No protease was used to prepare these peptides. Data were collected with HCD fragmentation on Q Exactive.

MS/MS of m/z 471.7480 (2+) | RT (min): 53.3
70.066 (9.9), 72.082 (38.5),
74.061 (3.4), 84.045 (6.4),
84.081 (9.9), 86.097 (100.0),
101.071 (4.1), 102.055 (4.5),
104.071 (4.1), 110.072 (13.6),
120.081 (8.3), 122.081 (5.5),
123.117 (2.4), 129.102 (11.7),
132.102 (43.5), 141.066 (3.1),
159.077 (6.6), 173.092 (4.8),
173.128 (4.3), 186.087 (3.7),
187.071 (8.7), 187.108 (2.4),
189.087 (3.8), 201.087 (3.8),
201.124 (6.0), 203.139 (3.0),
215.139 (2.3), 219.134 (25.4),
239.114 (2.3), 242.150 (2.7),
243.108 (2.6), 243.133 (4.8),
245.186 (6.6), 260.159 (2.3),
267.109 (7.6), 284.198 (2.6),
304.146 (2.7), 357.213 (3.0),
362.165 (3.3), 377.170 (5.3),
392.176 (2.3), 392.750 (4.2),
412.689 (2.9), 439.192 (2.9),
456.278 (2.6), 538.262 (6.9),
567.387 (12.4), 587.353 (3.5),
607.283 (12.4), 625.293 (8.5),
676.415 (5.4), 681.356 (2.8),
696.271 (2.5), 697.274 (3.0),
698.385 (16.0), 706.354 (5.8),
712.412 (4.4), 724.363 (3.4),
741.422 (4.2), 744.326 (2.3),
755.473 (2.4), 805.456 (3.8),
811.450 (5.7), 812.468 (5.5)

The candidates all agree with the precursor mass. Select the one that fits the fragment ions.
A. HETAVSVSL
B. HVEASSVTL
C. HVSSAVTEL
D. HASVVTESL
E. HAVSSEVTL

Option A. The number of matched b and y ions is 7 for A, 2 for B, 2 for C, 3 for D and 1 for E.

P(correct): 99%
Peaks accounted for:
132.102 y1 +L
219.134 y2 +S
267.109 b2 +HE
439.192 b4 +TA
538.262 b5 +V
625.293 b6 +S
724.363 b7 +V
201.124 y2-H2O
607.283 b6-H2O
304.146 b6-H2O++
706.354 b7-H2O
239.114 a2
173.092 TA internal
187.108 VS internal
357.213 AVSV internal
72.082 immonium V
74.061 immonium T
84.045 immonium E-H2O
86.097 immonium L/I
102.055 immonium E
110.072 immonium H